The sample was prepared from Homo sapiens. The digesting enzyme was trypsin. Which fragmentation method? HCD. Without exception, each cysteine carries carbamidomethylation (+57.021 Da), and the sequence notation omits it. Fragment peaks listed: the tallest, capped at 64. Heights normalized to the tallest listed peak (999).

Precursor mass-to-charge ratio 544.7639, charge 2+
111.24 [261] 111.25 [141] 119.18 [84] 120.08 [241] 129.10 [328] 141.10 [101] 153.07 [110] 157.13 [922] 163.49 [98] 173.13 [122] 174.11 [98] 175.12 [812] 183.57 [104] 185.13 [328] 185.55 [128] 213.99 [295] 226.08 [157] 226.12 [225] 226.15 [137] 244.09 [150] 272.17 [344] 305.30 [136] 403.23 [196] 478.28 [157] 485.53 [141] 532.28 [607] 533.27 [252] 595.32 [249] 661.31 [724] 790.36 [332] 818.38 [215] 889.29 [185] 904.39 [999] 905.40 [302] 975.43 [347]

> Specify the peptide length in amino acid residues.
9 residues.

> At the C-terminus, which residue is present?
Arginine (R)

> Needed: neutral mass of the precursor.
Mass (neutral) 1087.513 Da, computed as (m/z − 1.00728) × 2.

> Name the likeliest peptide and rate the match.
* LANEEEIDR (prob. 0.99)

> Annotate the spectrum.
a2 157.13; y1 175.12; b2 185.13; int. NE-H2O 226.08; int. NE 244.09; y3 403.23; y4 532.28; y5 661.31; y6 790.36; y7 904.39; y8 975.43

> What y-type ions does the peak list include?
y1, y3, y4, y5, y6, y7 and y8.